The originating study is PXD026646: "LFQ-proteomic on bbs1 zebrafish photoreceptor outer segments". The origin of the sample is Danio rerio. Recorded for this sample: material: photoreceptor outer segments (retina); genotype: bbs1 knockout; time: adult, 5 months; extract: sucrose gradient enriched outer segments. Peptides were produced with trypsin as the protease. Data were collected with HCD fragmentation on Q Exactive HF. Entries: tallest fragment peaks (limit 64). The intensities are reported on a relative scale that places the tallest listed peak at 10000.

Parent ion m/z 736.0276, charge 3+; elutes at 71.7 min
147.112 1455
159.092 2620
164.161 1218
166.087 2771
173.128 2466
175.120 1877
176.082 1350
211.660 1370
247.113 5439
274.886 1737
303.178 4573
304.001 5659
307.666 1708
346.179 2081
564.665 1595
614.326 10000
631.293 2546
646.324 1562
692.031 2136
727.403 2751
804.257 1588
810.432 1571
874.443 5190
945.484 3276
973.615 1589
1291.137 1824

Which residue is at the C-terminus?
Residue: arginine (R).

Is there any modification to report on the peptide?
Yes (oxidation on M2 and oxidation on M13).

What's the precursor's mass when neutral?
It is 2205.061 Da, since (m/z − 1.00728) × 3 gives that value.

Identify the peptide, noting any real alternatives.
VM(ox)VATQEQMNLAM(ox)LPVDQR - 0.99

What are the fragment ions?
- 175.120: y1
- 247.113: b2
- 303.178: y2
- 307.666: y5 2+
- 346.179: b3
- 614.326: y5
- 646.324: b6
- 727.403: y6
- 874.443: y7
- 945.484: y8

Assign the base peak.
Ion: y5. m/z: 614.326. Corresponds to the last 5 residues (PVDQR), charge 1+.

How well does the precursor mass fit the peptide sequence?
Since the calculated m/z is 736.0270, the error works out to +0.8 ppm.